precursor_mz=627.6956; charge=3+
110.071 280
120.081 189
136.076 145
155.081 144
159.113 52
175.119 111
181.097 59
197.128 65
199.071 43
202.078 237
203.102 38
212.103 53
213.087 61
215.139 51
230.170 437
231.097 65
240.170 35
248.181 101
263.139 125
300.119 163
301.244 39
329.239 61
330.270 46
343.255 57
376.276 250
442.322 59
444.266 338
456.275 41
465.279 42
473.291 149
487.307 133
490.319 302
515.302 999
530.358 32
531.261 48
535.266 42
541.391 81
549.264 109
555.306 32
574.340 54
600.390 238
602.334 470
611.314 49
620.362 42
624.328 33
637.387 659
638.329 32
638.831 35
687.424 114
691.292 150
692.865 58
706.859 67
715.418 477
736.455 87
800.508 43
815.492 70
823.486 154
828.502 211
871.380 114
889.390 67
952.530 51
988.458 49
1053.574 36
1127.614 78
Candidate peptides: {"K[+229.1629]DEILTESVFNK[+229.1629]": 0.95}
Modifications: a TMT 6/10/11-plex tag on K1 and a TMT 6/10/11-plex tag on K12
Elemental formula: C79[13C]8H143N17[15N]2O26
Theoretical neutral mass: 1880.0661 Da
Mass error: -0.6 ppm
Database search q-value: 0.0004
Source protein: glycine dehydrogenase (aminomethyl-transferring) (gcvP, A0A411DL98)
Location: 464-475
Neutral mass: 1880.065 Da
Stretches of unproven order: K1-D2
What each peak is: 376.276 y1, 490.319 y2, 637.387 y3, 736.455 y4, 823.486 y5, 952.530 y6, 1053.574 y7, 473.291 b2, 602.334 b3, 715.418 b4, 828.502 b5, 465.279 b6++, 620.362 y3-NH3, 456.275 b6-H2O++, 1127.614 b8-H2O, 330.270 a1, 574.340 a3, 687.424 a4, 800.508 a5, 120.081 Imm-F, 230.170 whole tag

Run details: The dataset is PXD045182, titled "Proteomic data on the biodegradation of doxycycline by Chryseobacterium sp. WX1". Material from Chryseobacterium sp. P567 was analysed. Sample details: strain: WX1; material: cells; time: 24 h; medium: doxycycline degradation medium. enzyme=trypsin. Precursors were fragmented using HCD; instrument: Orbitrap Exploris 480.